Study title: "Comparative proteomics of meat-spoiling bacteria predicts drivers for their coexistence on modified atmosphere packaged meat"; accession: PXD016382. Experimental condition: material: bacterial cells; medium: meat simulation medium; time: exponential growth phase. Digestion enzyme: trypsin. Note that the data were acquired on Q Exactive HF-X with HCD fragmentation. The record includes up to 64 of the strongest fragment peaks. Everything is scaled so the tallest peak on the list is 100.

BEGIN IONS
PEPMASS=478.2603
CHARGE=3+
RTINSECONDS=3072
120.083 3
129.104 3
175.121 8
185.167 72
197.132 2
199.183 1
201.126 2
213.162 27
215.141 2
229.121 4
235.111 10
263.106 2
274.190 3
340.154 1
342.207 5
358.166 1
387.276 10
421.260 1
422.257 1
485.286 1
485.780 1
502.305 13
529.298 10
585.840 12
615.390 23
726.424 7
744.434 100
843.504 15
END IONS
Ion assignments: y1 +R 175.121, y2 +V 274.190, y4 +PN 485.286, y7++ +LSR 421.260, y8++ +E 485.780, y9++ +S 529.298, y10++ +L 585.840, b2 +DF 263.106, a2 235.111, immonium F 120.083
Rank 1: DFLSELSRPNVR [90%]
PTMs: none | Molecular formula: C62H101N19O20 | Calculated mass: 1431.7470 Da | Intensity explained: 15% | Bond coverage: 7 of 11 | Order not shown by the fragments: D1-F2, L6-R8, P9-N10